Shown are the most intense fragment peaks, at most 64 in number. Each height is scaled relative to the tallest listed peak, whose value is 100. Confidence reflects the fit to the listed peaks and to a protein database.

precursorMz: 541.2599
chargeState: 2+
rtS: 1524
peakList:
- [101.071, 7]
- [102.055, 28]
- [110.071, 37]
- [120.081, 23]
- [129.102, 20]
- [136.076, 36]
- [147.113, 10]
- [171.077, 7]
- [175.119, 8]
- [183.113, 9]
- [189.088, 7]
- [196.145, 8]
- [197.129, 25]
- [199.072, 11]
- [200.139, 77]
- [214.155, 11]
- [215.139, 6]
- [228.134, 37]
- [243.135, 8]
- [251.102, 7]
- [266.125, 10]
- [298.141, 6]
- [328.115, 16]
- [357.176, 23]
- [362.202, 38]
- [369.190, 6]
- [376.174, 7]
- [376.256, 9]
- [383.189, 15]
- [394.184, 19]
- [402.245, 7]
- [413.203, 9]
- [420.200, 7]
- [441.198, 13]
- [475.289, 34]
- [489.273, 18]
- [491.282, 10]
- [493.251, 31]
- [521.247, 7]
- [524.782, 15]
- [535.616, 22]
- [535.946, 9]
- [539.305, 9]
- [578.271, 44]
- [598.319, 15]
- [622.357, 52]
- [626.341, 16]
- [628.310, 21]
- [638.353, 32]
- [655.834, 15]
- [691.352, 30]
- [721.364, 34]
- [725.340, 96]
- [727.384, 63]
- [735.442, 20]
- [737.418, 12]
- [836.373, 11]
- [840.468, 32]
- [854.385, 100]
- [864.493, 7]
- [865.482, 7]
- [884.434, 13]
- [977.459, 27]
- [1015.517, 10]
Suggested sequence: NLEFGTGGMR (confidence 0.99)
Mods: none
Chemical formula: C45H72N14O15S
Calculated monoisotopic mass: 1080.5022 Da
Mass error: +2.8 ppm
Backbone bonds with an ion: 6 of 9
Protein's organism: Cellulophaga lytica
Measured neutral mass: 1080.505 Da
Residues whose order the peaks leave open: N1-L2, G7-M9
Ions assigned:
  854.385 y8
  725.340 y7
  200.139 a2
  578.271 y6
  228.134 b2
  102.055 immonium E
  357.176 b3
  120.081 immonium F
  836.373 y8-H2O
  175.119 y1
  521.247 y5
  420.200 y4
Probably co-isolated: HQQVIDYVFDKTK/3 at m/z 540.95, with y1 147.113, b2 266.125, y3 376.256, b3 394.184, y4 491.282, b4 493.251, y5 638.353, b6 721.364, y6 737.418

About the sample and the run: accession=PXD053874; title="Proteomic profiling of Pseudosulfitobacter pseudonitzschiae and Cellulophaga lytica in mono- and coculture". Species in the dataset: Cellulophaga lytica and Pseudosulfitobacter pseudonitzschiae. Conditions of this sample: material: cells from agar colonies; medium: RMAR agar (1.2% agar). The peptides come from proteins digested with trypsin. Setup: Orbitrap Exploris 480, HCD.